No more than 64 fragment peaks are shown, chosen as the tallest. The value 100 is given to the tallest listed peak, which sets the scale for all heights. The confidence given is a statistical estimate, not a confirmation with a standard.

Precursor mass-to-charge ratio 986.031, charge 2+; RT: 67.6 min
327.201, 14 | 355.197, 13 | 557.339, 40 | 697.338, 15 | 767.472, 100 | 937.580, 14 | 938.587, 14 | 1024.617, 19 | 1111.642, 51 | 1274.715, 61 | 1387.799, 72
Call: NDPSGILYSSGIPLPIATR
Reliability: 90%
Formula: C88H143N23O28
Calculated mass: 1970.0473 Da
Share of listed intensity explained: 97%
Backbone bonds with an ion: 7 of 18
Neutral mass: 1970.047 Da
Order not fixed by the main ion series: N1-I6, G11-I12, P13-L14, P15-R19
Interpreted peaks: 767.47 -> y7; 1387.80 -> y13; 1274.72 -> y12; 1111.64 -> y11; 557.34 -> y5; 1024.62 -> y10; 697.34 -> b7; 938.59 -> y9 iso1; 937.58 -> y9; 355.20 -> internal-PSGI

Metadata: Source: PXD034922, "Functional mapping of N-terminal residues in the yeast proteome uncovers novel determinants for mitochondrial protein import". Taxonomy: Saccharomyces cerevisiae. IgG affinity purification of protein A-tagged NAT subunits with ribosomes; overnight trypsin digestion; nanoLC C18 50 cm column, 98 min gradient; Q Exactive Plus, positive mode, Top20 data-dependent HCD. Recorded for this sample: strain: BY4741; material: cells; genotype: MAK3-protein A tagged; treatment: bait Mak3p (NatC); extract: IgG affinity purification of translating ribosomes (sel-TRAP). Proteolysis was carried out with trypsin. Which fragmentation method? HCD.